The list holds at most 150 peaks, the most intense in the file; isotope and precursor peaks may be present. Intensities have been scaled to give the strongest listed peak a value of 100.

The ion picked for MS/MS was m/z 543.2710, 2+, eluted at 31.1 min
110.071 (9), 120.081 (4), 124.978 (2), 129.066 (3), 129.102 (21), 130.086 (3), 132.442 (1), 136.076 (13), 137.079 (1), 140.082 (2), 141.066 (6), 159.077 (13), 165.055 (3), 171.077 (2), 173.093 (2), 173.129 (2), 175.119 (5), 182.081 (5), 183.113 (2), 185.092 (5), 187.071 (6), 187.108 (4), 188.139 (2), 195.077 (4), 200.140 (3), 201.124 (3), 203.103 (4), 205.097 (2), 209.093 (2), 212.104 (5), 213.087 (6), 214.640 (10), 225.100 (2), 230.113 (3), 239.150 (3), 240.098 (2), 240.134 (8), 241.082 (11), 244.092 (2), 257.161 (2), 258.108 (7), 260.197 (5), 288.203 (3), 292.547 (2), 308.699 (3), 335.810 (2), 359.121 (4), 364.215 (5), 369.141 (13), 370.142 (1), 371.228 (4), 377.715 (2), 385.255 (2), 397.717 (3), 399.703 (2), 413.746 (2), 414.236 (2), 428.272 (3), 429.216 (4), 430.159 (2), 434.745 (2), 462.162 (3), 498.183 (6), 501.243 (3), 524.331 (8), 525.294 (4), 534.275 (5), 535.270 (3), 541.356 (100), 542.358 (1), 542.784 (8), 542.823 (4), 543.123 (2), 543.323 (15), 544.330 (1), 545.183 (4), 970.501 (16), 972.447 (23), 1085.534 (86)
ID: DAGDADPRRL
Certainty: 0.99
Modifications: none
Theoretical neutral mass: 1084.5261 Da
Matched intensity: 46%
Bonds covered: 7 of 9
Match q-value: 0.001
Protein match: Mitotic interactor and substrate of PLK1 (MISP, Q8IVT2)
Position in protein: 127-136
Protein's organism: Homo sapiens
Neutral mass: 1084.527 Da
Interpreted peaks:
y4 541.36
p 1085.53
y9 970.50
a2 159.08
y4-NH3 524.33
b2 187.07
y6(2+) 364.22
b6 545.18
b4 359.12
y2 288.20
b5 430.16
b3 244.09
y4 13C 542.36

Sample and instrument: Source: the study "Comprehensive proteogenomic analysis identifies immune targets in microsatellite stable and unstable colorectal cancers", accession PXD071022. Source organism: Homo sapiens. Sample details: material: primary tumor tissue (colon); clinical group: colorectal adenocarcinoma; extract: HLA class I peptides (W6/32 immunoprecipitation). No digest: the peptides were measured without adding a protease. Instrument: Orbitrap Ascend.